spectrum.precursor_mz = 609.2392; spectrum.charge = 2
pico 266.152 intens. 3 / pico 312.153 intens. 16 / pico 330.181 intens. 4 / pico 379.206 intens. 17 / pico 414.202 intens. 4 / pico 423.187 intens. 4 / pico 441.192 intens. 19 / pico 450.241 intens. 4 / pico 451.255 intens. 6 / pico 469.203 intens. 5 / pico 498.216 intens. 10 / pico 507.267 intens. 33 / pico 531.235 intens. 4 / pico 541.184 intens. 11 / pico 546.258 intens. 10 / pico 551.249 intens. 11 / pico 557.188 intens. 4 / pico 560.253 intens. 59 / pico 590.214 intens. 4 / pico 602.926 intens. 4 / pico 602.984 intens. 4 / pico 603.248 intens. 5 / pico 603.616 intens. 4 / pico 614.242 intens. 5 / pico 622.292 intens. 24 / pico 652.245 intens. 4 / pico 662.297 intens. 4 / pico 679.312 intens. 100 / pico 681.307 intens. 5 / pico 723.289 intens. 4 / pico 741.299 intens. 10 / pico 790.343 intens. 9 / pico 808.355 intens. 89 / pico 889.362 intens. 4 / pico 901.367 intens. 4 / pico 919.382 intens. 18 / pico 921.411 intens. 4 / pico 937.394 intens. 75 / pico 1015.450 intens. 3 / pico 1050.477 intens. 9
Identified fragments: 379.206 y3 +FGR | 450.241 y4 +A | 507.267 y5 +G | 622.292 y6 +D | 679.312 y7 +G | 808.355 y8 +E | 937.394 y9 +E | 469.203 y9++ | 1050.477 y10 +I | 790.343 y8-H2O | 919.382 y9-H2O | 312.153 b3-H3PO4 | 441.192 b4-H3PO4 | 498.216 b5-H3PO4 | 741.299 b8-H3PO4 | 560.253 precursor-H3PO4++
Proposed peptide: S[+79.9663]IEEGDGAFGR - high
Share of listed intensity explained: 81% | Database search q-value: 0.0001 | Species: Homo sapiens

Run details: Taxon: Homo sapiens. Proteins were proteolysed with trypsin. The measurements were made on autoflex.